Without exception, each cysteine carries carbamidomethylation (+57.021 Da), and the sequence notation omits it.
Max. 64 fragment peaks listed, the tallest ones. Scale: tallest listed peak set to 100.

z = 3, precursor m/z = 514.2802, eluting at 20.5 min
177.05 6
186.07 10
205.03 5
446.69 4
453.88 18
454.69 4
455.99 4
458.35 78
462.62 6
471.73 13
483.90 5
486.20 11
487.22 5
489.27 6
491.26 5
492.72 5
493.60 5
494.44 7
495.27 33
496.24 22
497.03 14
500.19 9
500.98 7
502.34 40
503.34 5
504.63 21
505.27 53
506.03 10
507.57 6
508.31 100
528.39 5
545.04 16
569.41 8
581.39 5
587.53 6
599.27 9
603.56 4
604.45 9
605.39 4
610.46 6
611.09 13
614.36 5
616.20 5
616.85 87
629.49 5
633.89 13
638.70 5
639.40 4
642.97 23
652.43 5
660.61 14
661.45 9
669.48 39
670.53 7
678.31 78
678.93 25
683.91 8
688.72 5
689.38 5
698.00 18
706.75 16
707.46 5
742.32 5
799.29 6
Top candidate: GKAFNISSHLTTHK
Estimated confidence: uncertain
Could also be: GKAFNLSSHLTTHK, uncertain
Ion assignments (top candidate):
186.07: b2
471.73: b9^2+
486.20: y4
487.22: y4 isotope
495.27: y13^3+
500.19: b5-H2O
508.31: p-H2O^3+
528.39: b10^2+
569.41: y10^2+
599.27: y5
633.89: y11-H2O^2+
642.97: y11^2+
669.48: y12-H2O^2+
678.31: y12^2+
698.00: b13^2+
742.32: y13^2+

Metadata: Experimental condition: run type: standard; material: synthetic tryptic peptide pool. For these measurements the instrument was Orbitrap Fusion ETD and fragmentation was done by CID. Fragment tolerance: 0.5 m/z. No biological sample was used; the peptides were synthesised.